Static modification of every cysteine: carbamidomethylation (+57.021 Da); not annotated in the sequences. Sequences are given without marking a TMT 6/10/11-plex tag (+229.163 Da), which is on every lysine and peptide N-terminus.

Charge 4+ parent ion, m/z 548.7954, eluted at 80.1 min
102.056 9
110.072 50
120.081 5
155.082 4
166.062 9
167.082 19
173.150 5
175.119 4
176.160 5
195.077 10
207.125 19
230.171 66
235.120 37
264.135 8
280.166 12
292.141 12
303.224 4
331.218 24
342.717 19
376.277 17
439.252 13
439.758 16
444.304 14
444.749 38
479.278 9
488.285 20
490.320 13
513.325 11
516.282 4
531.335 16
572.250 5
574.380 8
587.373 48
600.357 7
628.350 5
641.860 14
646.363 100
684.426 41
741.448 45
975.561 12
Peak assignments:
imm. H	110.07
int GP	155.08
int PH-CO	207.13
intact tag	230.17
int PH	235.12
int PHG	292.14
a1	303.22
b1	331.22
y4++	342.72
y1	376.28
y6++	439.76
b2	444.30
y7++	488.29
y2	490.32
b3-H2O	513.33
b3	531.34
int PPS[Phospho]PL	572.25
y3	587.37
b4-H2O	628.35
b4	646.36
y4	684.43
y5	741.45
y7	975.56
Call: TLSDPPS[Phospho]PLPHGPPNK
Estimated probability: 0.99
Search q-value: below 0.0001
From protein: Arf-GAP with SH3 domain, ANK repeat and PH domain-containing protein 1 (Asap1, Q9QWY8)
Residues: 852-867

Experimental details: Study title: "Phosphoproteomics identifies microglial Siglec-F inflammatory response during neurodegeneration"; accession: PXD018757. The material is from Mus musculus. Sample details: method: TMT labelled, phosphopeptide enrichment, LC-MS/MS. Proteins were cut into peptides with trypsin. MS/MS fragmentation: HCD.